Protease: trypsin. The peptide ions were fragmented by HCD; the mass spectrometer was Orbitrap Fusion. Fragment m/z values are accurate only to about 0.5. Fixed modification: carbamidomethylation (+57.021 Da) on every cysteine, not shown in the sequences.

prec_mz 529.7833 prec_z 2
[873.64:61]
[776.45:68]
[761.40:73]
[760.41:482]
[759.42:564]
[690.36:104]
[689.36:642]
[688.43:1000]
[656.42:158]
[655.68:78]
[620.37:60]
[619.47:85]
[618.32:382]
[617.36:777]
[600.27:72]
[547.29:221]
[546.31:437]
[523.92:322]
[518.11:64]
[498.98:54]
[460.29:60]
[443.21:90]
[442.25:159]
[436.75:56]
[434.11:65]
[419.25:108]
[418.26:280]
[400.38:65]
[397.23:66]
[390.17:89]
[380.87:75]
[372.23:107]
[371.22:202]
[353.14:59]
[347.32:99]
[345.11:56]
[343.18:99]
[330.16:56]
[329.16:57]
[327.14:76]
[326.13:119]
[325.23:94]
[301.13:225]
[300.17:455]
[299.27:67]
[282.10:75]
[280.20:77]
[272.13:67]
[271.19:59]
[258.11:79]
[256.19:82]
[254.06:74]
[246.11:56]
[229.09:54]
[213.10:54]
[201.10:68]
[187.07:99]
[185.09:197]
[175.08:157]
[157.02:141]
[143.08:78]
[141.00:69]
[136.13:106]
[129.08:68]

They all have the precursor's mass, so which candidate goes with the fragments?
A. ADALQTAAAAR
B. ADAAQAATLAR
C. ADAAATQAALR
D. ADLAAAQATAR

Option D: ADLAAAQATAR.

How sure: 99%
Ions assigned:
y1: 175.08
b2: 187.07
y2-NH3: 229.09
y2: 246.11
a3: 272.13
b3-H2O: 282.10
b3: 300.17
y3-H2O: 329.16
a4: 343.18
y3: 347.32
b4-H2O: 353.14
b4: 371.22
y4: 418.26
y4 13C: 419.25
y9 2+: 436.75
b5: 442.25
y5: 546.31
y6-NH3: 600.27
y6: 617.36
y6 13C: 618.32
y7: 688.43
y8: 759.42